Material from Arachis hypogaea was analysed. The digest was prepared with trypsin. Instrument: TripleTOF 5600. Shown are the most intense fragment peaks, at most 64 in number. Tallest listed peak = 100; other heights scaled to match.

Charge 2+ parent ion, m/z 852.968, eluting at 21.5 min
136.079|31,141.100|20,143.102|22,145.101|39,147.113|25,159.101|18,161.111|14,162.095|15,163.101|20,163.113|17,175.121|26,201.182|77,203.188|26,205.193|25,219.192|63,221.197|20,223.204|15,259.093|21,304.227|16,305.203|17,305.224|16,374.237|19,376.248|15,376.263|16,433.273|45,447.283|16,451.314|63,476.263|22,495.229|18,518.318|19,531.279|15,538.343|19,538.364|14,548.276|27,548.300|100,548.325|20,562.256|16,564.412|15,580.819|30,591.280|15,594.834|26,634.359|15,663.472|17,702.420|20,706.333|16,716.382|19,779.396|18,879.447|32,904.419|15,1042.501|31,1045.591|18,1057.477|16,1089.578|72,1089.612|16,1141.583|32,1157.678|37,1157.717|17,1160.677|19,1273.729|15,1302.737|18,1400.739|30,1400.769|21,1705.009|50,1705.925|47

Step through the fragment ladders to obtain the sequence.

The 2+ precursor ion, m/z 852.968, has neutral mass 1703.921 Da.

We read the y series from the C-terminus, starting from water plus a proton (19.018):
y1 451.314: +432.296 = K(+304.21)
y2 564.412: +113.098 = L/I
y3 663.472: +99.060 = V
y 1157.678: +494.206 = an unread stretch
The gap from the last y ion to the whole peptide (MH+) is 547.25, which corresponds to an unread stretch

b ions, from the N-terminus, starting at a proton (1.007):
b1 433.273: +432.266 = Q with the terminal +304.21
b2 548.300: +115.027 = D
b4 716.382: +168.082 = a gap that could be A + P
b5 879.447: +163.065 = Y
b6 1042.501: +163.054 = Y
b7 1141.583: +99.082 = V
Last b ion to MH+ minus water: 545.34 = an unread stretch

That gives (+304.21)-QD(168.082 Da)YYVLK(+304.21); these steps do not settle the rest. Read L as L or I.

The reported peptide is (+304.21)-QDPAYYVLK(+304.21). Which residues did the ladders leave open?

168.082 Da is PA, whose residues add up to 168.090.
Total: 1703.971 Da calculated, 1703.921 Da from the precursor.

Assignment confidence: confident
Fragment matches: 433.273 [b1], 451.314 [y1], 495.229 [int PAYY], 531.279 [b2-NH3], 548.300 [b2], 564.412 [y2], 663.472 [y3], 716.382 [b4], 879.447 [b5], 1042.501 [b6], 1141.583 [b7], 1157.678 [y7]